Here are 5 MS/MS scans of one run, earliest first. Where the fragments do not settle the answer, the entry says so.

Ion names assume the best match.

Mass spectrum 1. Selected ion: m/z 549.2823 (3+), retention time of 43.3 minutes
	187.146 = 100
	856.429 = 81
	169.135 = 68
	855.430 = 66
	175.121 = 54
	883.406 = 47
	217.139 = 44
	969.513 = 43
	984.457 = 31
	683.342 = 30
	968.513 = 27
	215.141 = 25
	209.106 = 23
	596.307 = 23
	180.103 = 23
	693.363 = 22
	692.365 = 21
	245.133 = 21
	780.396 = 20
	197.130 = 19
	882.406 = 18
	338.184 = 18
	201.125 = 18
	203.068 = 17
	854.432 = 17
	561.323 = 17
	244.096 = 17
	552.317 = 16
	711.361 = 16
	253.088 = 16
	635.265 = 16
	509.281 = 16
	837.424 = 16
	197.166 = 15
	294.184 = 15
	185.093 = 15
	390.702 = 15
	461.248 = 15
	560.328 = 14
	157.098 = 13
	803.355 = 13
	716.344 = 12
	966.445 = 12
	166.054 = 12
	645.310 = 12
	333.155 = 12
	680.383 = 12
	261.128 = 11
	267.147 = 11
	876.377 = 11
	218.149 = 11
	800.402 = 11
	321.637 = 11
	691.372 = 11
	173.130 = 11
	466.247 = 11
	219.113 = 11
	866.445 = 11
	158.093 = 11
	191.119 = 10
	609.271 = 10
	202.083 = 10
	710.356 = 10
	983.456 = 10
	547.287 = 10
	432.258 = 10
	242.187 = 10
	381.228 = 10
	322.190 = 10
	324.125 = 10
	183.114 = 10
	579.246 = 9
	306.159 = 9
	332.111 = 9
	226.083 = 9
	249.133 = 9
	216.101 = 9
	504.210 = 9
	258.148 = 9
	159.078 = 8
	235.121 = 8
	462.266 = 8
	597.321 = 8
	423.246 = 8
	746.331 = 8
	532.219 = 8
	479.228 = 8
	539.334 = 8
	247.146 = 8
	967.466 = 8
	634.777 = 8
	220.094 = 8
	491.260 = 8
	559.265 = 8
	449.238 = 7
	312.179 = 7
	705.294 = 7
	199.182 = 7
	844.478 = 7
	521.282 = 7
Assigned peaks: y2 at 294.184, y3^2 at 183.114, y5 at 509.281, y6 at 596.307, y7 at 683.342, y8 at 780.396, y8^2 at 390.702, y9 at 837.424, y14^2 at 716.344, b2 at 215.141, b5 at 552.317, b6 at 680.383, b8 at 866.445, y5-H2O at 491.260, b2-H2O at 197.130, a2 at 187.146, int. GSA at 216.101, int. LAH(ox) at 338.184, int. AH(ox)LQ at 466.247
Interpretation: TLAH(ox)LQEGPSSGSAFK
Conf.: moderate, 65%
Not ruled out: none
Neutral mass: 1644.825 Da

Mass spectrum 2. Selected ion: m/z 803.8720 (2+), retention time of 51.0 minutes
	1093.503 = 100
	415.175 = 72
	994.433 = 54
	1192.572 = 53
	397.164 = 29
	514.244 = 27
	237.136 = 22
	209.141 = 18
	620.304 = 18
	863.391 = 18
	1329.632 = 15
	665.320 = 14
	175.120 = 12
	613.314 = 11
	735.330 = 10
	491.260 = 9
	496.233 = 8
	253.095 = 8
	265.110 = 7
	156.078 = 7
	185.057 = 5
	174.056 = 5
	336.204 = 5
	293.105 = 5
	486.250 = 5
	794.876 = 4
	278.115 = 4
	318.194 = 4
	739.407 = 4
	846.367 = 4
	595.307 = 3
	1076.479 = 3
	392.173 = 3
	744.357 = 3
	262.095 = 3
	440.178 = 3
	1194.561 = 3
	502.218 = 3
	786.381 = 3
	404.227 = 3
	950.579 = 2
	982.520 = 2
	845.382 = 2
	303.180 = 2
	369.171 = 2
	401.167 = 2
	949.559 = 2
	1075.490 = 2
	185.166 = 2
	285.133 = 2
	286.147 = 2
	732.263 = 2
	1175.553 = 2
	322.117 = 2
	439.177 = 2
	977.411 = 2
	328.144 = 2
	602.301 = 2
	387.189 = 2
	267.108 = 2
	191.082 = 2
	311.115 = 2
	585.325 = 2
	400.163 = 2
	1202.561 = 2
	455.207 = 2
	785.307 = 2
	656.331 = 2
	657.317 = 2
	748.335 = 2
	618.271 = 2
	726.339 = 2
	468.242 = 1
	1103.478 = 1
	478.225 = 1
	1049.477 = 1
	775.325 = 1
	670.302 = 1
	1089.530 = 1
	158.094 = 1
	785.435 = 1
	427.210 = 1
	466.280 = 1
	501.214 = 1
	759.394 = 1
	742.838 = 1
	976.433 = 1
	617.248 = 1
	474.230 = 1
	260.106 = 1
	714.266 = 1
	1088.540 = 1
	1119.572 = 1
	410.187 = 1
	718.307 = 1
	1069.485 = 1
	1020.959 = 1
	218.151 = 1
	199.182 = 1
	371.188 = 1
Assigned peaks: y1 at 175.120, y2 at 303.180, y3 at 404.227, y4 at 491.260, y5 at 620.304, y6 at 735.330, y7 at 863.391, y8 at 994.433, y9 at 1093.503, y10 at 1192.572, y11 at 1329.632, y11^2 at 665.320, b2 at 278.115, b3 at 415.175, b4 at 514.244, b5 at 613.314, b6 at 744.357, y1-NH3 at 158.094, y4-NH3 at 474.230, y6-NH3 at 718.307, y7-H2O at 845.382, y7-NH3 at 846.367, y8-NH3 at 977.411, y9-H2O at 1075.490, y9-NH3 at 1076.479, y10-NH3 at 1175.553, b2-H2O at 260.106, b3-H2O at 397.164, b4-H2O at 496.233, b5-H2O at 595.307, b6-H2O at 726.339, a4 at 486.250, precursor-H2O^2 at 794.876, int. HV-CO at 209.141, int. HV at 237.136, int. W(kyn)H at 328.144, int. HVV at 336.204, int. W(kyn)HV at 427.210
Interpretation: SW(kyn)HVVMQDESTQR
Conf.: strong, 90%
Not ruled out: none
Elemental formula: C66H103N21O24S
Neutral mass: 1605.729 Da

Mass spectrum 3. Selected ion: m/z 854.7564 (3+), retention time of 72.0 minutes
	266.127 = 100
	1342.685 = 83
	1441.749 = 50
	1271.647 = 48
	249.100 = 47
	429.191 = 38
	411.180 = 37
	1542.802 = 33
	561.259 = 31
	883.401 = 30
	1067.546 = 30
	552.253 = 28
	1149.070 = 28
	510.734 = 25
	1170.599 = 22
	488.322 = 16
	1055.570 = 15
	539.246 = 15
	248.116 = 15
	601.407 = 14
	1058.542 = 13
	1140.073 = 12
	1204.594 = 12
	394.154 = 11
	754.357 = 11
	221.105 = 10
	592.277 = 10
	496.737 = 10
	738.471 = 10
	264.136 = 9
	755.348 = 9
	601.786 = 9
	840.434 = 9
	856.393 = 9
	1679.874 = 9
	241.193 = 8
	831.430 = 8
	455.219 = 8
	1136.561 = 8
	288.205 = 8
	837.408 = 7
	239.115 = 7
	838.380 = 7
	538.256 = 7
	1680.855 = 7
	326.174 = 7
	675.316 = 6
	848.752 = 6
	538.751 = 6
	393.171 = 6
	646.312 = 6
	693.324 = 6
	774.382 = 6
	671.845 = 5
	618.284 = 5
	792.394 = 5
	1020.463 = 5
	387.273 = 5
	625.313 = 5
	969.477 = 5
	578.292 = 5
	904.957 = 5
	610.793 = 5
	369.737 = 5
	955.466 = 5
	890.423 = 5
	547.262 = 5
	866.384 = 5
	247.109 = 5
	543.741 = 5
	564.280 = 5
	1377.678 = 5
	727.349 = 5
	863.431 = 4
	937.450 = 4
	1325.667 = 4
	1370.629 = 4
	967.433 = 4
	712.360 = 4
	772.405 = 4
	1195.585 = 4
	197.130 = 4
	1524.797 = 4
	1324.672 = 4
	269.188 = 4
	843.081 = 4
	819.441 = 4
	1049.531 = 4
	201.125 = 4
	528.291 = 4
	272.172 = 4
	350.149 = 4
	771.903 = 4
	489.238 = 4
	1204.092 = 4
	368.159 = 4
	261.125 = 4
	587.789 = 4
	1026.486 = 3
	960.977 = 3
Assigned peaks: y2 at 288.205, y3 at 387.273, y4 at 488.322, y5 at 601.407, y6 at 738.471, y6^2 at 369.737, y9 at 1055.570, y9^2 at 528.291, y10 at 1170.599, y11 at 1271.647, y12 at 1342.685, y12^2 at 671.845, y13 at 1441.749, y14 at 1542.802, y14^2 at 771.903, y15 at 1679.874, y15^2 at 840.434, y16^2 at 904.957, y17^2 at 969.477, y19^2 at 1067.546, y20^2 at 1149.070, b2 at 266.127, b3 at 429.191, b5 at 625.313, b6 at 754.357, b7 at 883.401, b8 at 1020.463, b8^2 at 510.734, b9^2 at 561.259, b10^2 at 610.793, b11^2 at 646.312, y12-H2O at 1324.672, y12-NH3 at 1325.667, y14-H2O at 1524.797, y15-H2O^2 at 831.430, y19-H2O^2 at 1058.542, y20-H2O^2 at 1140.073, y21-H2O^2 at 1204.092, y21-NH3^2 at 1204.594, b2-H2O at 248.116, b2-NH3 at 249.100, b3-H2O at 411.180, b9-H2O^2 at 552.253, b10-H2O^2 at 601.786, precursor-H2O^3 at 848.752, int. PV at 197.130, int. TV at 201.125, int. HT-H2O at 221.105, int. HT at 239.115, int. YP at 261.125, int. PVE at 326.174, int. EHT-H2O at 350.149, int. EHT at 368.159, int. PVEE at 455.219, int. YPVE at 489.238, int. PVEEH at 592.277, int. PVEEHT at 693.324, y14^2 13C at 772.405
Interpretation: HQYPVEEHTVATDD(-h2o)GYHLTVLR
Conf.: strong, 85%
Not ruled out: none
Elemental formula: C114H168N32O36
Protein's organism: Bombyx mori
Neutral mass: 2561.247 Da

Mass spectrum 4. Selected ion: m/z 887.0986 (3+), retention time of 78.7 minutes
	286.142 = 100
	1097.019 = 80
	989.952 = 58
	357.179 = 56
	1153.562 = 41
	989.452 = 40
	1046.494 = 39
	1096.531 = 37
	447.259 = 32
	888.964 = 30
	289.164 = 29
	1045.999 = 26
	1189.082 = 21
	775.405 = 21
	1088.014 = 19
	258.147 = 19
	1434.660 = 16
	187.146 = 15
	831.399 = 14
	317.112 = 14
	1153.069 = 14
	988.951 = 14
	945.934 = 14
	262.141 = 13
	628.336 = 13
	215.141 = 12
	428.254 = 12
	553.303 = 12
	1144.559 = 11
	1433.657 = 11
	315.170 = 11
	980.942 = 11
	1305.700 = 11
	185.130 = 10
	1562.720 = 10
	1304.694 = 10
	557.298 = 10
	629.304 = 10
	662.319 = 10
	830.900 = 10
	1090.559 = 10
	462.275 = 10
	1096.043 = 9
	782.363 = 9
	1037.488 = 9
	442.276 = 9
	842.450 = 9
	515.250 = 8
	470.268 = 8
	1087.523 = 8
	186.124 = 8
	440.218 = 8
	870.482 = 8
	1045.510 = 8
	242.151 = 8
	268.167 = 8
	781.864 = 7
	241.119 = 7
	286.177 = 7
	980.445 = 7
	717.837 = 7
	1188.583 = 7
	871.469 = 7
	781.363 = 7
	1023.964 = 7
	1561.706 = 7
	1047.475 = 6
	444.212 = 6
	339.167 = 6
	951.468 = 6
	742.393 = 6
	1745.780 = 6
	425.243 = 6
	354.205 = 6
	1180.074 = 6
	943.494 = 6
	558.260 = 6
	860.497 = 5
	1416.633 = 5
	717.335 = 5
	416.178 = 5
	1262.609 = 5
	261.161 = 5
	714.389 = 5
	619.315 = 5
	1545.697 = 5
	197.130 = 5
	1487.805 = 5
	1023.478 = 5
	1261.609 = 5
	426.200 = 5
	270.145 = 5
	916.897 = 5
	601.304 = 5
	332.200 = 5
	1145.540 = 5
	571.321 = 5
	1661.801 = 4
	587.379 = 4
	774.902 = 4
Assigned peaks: y2 at 262.141, y4 at 447.259, y6 at 619.315, y7 at 782.363, b3 at 286.142, b4 at 357.179, b5 at 470.268, b6 at 571.321, y6-H2O at 601.304, y12-NH3 at 1261.609, y14-NH3 at 1433.657, y14-NH3^2 at 717.335, y15-NH3 at 1561.706, y15-NH3^2 at 781.363, y16-NH3^2 at 830.900, b4-H2O at 339.167, b6-H2O at 553.303, a3 at 258.147, int. GLA at 242.151, int. ALT-H2O at 268.167, int. ALT at 286.177, int. LSN at 315.170, int. DGKD at 416.178, y14-NH3^2 13C at 717.837, y15-NH3^2 13C at 781.864, y16-NH3^2 13C at 831.399, y12-NH3 13C at 1262.609, y14-NH3 13C at 1434.660, y15-NH3 13C at 1562.720
Interpretation: DGLALTLSND(-h2o)VQGDDGRPAYGDGKDK
Conf.: very weak, 15%
Not ruled out: DGLALTLS(-h2o)NDVQGDDGRPAYGDGKDK, very weak, 10%
These differ only in where the modification sits.
Neutral mass: 2658.274 Da

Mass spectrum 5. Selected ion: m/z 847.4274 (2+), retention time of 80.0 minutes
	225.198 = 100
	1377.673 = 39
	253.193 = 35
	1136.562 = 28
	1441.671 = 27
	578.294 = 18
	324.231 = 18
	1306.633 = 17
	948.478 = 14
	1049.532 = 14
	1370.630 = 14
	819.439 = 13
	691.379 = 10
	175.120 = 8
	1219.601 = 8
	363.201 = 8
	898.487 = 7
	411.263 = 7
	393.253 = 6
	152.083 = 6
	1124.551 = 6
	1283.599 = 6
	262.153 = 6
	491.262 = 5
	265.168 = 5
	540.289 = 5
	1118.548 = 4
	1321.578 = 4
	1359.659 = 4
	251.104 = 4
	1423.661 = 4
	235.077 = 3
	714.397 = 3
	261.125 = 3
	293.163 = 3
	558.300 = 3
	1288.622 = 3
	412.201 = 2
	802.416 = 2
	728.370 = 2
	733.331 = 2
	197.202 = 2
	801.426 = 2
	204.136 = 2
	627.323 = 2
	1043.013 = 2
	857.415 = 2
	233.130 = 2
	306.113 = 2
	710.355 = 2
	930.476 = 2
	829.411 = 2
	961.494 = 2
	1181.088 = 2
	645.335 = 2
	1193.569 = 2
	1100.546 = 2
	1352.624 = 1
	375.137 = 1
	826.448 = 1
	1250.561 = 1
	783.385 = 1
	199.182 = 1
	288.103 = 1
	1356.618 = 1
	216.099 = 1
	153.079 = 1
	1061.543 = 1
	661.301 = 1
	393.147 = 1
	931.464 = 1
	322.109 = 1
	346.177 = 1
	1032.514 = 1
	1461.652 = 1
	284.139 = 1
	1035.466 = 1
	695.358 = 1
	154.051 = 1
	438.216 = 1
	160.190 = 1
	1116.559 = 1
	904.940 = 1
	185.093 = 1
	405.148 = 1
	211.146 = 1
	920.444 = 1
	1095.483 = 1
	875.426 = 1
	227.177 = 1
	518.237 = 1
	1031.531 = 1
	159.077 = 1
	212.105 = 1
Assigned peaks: y1 at 175.120, y2 at 262.153, y3 at 363.201, y4 at 491.262, y5 at 578.294, y6 at 691.379, y7 at 819.439, y8 at 948.478, y9 at 1049.532, y10 at 1136.562, y11 at 1283.599, y12 at 1370.630, y13 at 1441.671, b2 at 253.193, b3 at 324.231, b4 at 411.263, b5 at 558.300, b6 at 645.335, b8 at 875.426, b10 at 1116.559, y3-NH3 at 346.177, y7-H2O at 801.426, y7-NH3 at 802.416, y8-H2O at 930.476, y10-H2O at 1118.548, y11-CH4SO at 1219.601, y12-CH4SO at 1306.633, y12-H2O at 1352.624, y13-CH4SO at 1377.673, y13-H2O at 1423.661, b4-H2O at 393.253, b5-H2O at 540.289, b6-H2O at 627.323, b7-H2O at 728.370, b8-H2O at 857.415, a2 at 225.198, int. AS at 159.077, int. SQ at 216.099, int. SM(ox) at 235.077, int. ASM(ox)-H2O at 288.103, int. ASM(ox) at 306.113, int. SM(ox)S at 322.109, int. ASM(ox)S at 393.147
Interpretation: (+26)-LIASM(ox)STEQLSQTSR
Conf.: moderate, 75%
Not ruled out: none
Neutral mass: 1692.840 Da

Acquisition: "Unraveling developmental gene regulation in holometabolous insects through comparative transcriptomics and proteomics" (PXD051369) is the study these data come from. In terms of species, the sample is from Bombyx mori. Experimental condition: material: whole animal; time: egg, freshly laid (white); stage: egg. Digestion was done with trypsin. The instrument in this experiment was Orbitrap Exploris 480; ions were fragmented by HCD.